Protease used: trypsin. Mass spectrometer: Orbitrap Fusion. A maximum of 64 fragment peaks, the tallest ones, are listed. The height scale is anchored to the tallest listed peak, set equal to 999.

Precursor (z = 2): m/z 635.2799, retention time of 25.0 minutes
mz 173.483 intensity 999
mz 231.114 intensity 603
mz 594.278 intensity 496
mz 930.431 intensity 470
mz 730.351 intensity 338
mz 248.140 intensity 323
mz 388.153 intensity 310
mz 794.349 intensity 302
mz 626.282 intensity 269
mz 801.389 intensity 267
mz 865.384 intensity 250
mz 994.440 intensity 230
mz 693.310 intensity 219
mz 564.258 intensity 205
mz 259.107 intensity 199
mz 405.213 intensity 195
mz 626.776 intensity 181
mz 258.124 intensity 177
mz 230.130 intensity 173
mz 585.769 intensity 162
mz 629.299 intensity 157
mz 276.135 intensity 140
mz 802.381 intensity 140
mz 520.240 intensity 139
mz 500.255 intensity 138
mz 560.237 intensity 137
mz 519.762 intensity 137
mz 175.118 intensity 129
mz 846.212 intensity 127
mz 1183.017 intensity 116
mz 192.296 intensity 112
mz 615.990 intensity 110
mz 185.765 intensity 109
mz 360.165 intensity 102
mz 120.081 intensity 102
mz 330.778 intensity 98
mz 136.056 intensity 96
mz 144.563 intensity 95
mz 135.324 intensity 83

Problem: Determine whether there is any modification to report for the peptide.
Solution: Yes. Reportable: oxidation on M9.

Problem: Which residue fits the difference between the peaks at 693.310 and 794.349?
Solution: Gap 101.039: threonine (T), residue mass 101.048.

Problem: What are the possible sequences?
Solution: QFEATEQNM(ox)R
Probability correct: 99%
Lower-ranked matches: nothing close

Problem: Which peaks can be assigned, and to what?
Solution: {"immonium F": 120.081, "y1": 175.118, "a2": 248.140, "b2-H2O": 258.124, "b2-NH3": 259.107, "b2": 276.135, "b3-NH3": 388.153, "b5-NH3": 560.237, "y4": 564.258, "precursor-H2O^2": 626.282, "precursor-NH3^2": 626.776, "y5-CH4SO": 629.299, "y5": 693.310, "y6-CH4SO": 730.351, "y6": 794.349, "y7-CH4SO": 801.389, "y7": 865.384, "y8-CH4SO": 930.431, "y8": 994.440}

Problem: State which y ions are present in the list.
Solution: y1, y4, y5, y6, y7 and y8.

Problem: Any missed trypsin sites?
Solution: Zero missed sites.